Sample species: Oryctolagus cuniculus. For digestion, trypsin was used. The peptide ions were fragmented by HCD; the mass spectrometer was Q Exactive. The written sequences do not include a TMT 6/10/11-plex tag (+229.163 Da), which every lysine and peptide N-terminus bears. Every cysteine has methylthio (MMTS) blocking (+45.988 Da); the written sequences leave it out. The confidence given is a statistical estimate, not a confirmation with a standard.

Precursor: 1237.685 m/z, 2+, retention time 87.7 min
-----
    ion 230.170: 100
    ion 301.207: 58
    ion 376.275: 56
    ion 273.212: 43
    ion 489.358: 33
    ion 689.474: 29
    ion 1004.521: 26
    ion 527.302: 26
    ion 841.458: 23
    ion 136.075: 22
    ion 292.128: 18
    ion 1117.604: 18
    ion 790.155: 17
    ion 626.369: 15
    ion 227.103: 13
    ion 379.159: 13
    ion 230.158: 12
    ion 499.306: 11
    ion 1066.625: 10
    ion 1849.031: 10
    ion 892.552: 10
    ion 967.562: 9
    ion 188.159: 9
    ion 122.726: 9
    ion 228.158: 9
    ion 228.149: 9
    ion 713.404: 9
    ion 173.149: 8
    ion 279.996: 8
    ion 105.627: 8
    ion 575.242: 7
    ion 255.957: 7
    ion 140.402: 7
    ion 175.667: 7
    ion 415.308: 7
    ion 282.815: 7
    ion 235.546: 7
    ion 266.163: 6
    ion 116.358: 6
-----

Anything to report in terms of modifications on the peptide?
None.

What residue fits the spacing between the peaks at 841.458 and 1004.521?
Peak-to-peak difference 163.063; matches tyrosine (Y), residue mass 163.063.

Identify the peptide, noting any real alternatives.
APEVSQYIYQVYDSILK (confidence 99%)

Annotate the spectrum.
136.075 imm Y | 227.103 int(PE) | 230.170 intact tag | 273.212 a1+ | 292.128 int(QY) | 301.207 b1+ | 376.275 y1+ | 379.159 int(SQY) | 489.358 y2+ | 499.306 a3+ | 527.302 b3+ | 626.369 b4+ | 689.474 y4+ | 713.404 b5+ | 841.458 b6+ | 967.562 y6+ | 1004.521 b7+ | 1066.625 y7+ | 1117.604 b8+

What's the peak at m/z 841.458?
m/z 841.458: b6+, the first 6 residues (APEVSQ), charge 1+.